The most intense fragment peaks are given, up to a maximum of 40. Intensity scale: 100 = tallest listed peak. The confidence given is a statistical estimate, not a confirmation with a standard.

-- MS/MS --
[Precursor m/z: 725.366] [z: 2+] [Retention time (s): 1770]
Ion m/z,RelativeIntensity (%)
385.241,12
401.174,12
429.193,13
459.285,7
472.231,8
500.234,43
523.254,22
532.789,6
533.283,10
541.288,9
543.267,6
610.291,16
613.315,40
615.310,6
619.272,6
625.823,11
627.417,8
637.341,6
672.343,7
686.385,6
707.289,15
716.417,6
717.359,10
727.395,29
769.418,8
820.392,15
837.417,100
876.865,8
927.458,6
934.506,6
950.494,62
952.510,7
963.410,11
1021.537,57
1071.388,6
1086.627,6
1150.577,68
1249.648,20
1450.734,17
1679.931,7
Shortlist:
* AEVEAILNSGARGY, confident, 99%
PTMs: none
Calculated mass: 1448.7260 Da
Intensity explained: 67%
Bonds covered: 7 of 13
Protein: Melanoma-associated antigen H1 (MAGEH1, Q9H213)
Measured neutral mass: 1448.717 Da
Residues whose order the peaks leave open: A1-E2, L7-N8, G10-Y14
Assignments: y8 (837.417); y11 (1150.577); y9 (950.494); y10 (1021.537); b5 (500.234); b6 (613.315); y5 (523.254); y12 (1249.648); y6 (610.291); y8-17 (820.392); b4 (429.193); b13-18(2+) (625.823); a5 (472.231); b9 (927.458)

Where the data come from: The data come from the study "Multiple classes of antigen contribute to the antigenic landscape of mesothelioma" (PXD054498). The sample derives from Homo sapiens. Experimental condition: material: pleural effusion cells; clinical group: epithelioid malignant pleural mesothelioma; extract: HLA class I peptides (W6/32 immunoprecipitation). Enzyme: none (no digestion step). MS used: Bruker Daltonics timsTOF series.